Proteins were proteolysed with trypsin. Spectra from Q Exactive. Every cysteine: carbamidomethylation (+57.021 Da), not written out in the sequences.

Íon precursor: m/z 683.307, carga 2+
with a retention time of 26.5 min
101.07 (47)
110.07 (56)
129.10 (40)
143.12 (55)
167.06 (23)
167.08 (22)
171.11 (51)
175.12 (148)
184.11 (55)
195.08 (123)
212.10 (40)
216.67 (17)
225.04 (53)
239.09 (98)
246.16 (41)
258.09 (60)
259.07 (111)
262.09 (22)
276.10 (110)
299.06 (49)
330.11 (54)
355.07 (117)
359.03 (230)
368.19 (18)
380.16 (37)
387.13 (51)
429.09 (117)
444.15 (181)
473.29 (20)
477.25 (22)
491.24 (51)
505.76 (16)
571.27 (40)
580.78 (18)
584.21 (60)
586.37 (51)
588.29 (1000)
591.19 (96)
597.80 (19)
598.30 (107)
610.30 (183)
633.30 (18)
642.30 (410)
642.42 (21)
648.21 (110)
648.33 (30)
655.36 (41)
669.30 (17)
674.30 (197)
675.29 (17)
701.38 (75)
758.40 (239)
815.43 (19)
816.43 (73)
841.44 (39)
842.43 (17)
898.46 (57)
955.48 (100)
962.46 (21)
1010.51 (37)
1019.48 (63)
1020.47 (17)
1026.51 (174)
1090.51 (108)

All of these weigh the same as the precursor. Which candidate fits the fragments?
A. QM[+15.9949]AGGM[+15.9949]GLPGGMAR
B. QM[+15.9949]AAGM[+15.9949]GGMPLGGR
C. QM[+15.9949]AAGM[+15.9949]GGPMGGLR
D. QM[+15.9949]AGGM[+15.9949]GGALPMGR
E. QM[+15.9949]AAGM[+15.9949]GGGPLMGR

Answer: A (QM[+15.9949]AGGM[+15.9949]GLPGGMAR). Match counts for b and y ions: 10 for A, 4 for B, 4 for C, 7 for D and 4 for E.

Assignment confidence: 99%
Annotated peaks:
m/z 101.07: a1
m/z 143.12: int. GL-CO
m/z 171.11: int. GL
m/z 175.12: y1
m/z 212.10: b2-CH4SO
m/z 246.16: y2
m/z 258.09: b2-H2O
m/z 259.07: b2-NH3
m/z 262.09: int. GGM[+15.9949]
m/z 276.10: b2
m/z 330.11: b3-NH3
m/z 387.13: b4-NH3
m/z 444.15: b5-NH3
m/z 491.24: y5
m/z 571.27: y6-NH3
m/z 588.29: y6
m/z 591.19: b6-NH3
m/z 648.21: b7-NH3
m/z 674.30: parent-H2O++
m/z 701.38: y7
m/z 758.40: y8
m/z 841.44: y9-CH4SO
m/z 898.46: y10-CH4SO
m/z 955.48: y11-CH4SO
m/z 962.46: y10
m/z 1019.48: y11
m/z 1026.51: y12-CH4SO
m/z 1090.51: y12